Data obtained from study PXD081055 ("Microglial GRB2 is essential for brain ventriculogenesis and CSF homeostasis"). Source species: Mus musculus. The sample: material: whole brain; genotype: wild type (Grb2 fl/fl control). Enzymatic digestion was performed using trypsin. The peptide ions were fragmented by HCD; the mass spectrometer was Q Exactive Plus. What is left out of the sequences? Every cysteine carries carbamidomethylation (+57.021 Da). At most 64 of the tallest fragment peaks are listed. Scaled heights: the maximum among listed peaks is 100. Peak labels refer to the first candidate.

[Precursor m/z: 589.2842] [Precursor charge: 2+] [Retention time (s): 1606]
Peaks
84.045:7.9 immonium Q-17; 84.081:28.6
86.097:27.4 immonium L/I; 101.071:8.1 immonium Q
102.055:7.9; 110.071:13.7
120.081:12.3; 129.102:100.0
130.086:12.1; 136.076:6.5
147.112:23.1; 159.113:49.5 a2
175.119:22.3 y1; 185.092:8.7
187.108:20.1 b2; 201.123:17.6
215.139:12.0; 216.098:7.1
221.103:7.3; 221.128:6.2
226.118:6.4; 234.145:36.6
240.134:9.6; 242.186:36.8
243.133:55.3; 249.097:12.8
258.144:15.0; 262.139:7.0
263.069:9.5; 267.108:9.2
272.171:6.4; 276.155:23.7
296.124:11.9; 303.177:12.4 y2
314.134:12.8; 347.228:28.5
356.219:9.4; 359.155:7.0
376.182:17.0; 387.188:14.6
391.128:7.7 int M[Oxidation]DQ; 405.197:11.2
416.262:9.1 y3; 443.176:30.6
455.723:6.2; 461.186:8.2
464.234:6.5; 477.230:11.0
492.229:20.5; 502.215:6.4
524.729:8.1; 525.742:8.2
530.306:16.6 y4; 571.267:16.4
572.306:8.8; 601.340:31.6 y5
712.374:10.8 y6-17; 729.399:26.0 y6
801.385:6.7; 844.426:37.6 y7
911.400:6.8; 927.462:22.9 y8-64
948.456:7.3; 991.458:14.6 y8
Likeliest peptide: SVM[Oxidation]DQANLQR
Estimated confidence: 99%
Alternatives: none found
Modified residues: oxidation on M3 | Formula: C46H80N16O18S | Calculated mass: 1176.5557 Da | Precursor error: -1.6 ppm | Explained intensity: 30% | Cleavages seen: 8 of 9 | Protein: Heat shock 70 kDa protein 4L (Hspa4l, P48722) | Observed mass: 1176.554 Da